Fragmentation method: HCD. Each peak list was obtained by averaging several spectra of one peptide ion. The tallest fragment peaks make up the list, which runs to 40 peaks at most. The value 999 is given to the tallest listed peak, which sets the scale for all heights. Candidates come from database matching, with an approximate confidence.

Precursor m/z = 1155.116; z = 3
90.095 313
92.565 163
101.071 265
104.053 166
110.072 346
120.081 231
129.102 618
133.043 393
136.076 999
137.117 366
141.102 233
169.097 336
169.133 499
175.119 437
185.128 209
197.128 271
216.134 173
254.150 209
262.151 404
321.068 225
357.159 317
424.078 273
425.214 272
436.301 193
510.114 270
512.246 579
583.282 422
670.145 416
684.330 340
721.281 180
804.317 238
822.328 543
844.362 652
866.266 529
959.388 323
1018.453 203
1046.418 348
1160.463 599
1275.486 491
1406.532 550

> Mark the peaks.
y1 175.119
y2 262.151
y3 425.214
y4 512.246
y5 583.282
y6 684.330
y7 844.362
y8 959.388
y9 1046.418
y10 1160.463
y11 1275.486
y12 1406.532
b2 216.134
b7 721.281
b8 822.328
b10 1018.453
b8-H2O 804.317
PV-CO internal 169.133
PV internal 197.128
C(+57.02)C(+57.02) internal 321.068
PVC(+57.02) internal 357.159
C(+57.02)C(+57.02)C internal 424.078
C(+57.02)CMD internal 510.114
imm(M) 104.053
imm(C(cam)) 133.043
imm(Y) 136.076

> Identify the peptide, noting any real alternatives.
{"SKCSADETPVC(+57.02)C(+57.02)CMDVGTIMDNSDC(+57.02)TASYSR": "high"}

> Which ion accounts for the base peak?
Ion imm(Y) is the peak at m/z 136.076: the immonium ion of tyrosine.

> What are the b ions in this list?
b2, b7, b8 and b10.

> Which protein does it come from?
UPF0381 protein YfcZ (yfcZ, P0AD33), residues 2 to 32.